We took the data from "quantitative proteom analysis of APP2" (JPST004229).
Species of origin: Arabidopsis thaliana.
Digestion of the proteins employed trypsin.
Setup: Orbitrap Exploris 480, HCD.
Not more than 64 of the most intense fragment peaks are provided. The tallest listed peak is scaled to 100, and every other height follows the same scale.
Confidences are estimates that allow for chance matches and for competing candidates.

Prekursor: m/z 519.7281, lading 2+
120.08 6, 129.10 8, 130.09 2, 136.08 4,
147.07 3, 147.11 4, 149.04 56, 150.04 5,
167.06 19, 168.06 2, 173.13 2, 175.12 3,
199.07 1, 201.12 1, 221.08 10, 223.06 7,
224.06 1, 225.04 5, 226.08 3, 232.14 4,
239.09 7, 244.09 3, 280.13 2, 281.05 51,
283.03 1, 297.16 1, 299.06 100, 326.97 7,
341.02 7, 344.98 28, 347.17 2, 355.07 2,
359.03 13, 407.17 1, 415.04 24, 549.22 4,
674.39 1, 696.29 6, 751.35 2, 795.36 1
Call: ENVFSDDGR [fairly confident, 90%]
Molecular formula: C42H63N13O18; Share of listed intensity explained: 8%; Bond coverage: 6 of 8; Precursor neutral mass: 1037.442 Da; Residues the ladder does not order: E1-N2, S5-D6
What each peak is: Imm-F at 120.08, y1 at 175.12, b2-H2O at 226.08, y2 at 232.14, b2 at 244.09, y3 at 347.17, y5 at 549.22, y6 at 696.29, y7 at 795.36